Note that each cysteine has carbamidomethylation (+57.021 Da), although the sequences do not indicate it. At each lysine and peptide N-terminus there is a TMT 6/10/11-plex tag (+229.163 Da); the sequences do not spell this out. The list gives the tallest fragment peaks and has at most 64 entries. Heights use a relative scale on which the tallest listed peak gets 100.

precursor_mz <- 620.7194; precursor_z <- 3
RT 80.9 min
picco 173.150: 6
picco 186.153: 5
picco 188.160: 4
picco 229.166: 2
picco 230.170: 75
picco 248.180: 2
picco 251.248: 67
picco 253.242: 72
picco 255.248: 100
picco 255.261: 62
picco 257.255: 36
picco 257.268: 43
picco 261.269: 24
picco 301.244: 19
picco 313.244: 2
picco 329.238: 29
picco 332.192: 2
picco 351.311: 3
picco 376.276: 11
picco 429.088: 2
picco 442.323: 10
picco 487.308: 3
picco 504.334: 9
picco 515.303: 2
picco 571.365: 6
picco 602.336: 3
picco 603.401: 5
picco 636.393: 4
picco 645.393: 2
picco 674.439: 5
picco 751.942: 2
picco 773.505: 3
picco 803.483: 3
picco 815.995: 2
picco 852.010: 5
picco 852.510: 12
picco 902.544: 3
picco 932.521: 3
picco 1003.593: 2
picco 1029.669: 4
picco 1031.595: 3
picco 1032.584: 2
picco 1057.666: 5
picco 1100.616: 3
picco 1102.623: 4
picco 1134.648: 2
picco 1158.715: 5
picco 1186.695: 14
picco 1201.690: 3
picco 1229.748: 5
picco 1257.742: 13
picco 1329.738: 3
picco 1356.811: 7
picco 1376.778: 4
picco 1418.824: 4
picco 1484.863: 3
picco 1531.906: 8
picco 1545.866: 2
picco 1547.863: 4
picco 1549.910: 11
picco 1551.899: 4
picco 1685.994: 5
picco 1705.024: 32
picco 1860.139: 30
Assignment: VIEKEEAVQK [0.99]
Chemical formula: C75[13C]12H149N16[15N]3O24 | Error: +1.5 ppm | Intensity explained: 32% | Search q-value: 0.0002 | Measured neutral mass: 1859.136 Da
Explained peaks:
230.170 → tag ion
301.244 → a1
329.238 → b1
376.276 → y1
442.323 → b2
487.308 → y2-NH3
504.334 → y2
571.365 → b3
603.401 → y3
636.393 → y7-H2O^2
645.393 → y7^2
674.439 → y4
803.483 → y5
932.521 → y6
1029.669 → a5
1057.666 → b5
1229.748 → a7
1257.742 → b7
1356.811 → b8
1418.824 → y8
1484.863 → b9
1531.906 → y9
1860.139 → precursor

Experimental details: Taxon: Cyprinodon variegatus. Sample details: run type: fraction series; material: liver; sex: male; TMT mix: 5 ethinyl estradiol 100 ng/L pools and 5 solvent control (DMSO) pools; time: 7 days exposure. Peptides were generated by digestion with trypsin. For these measurements the instrument was LTQ Orbitrap Elite.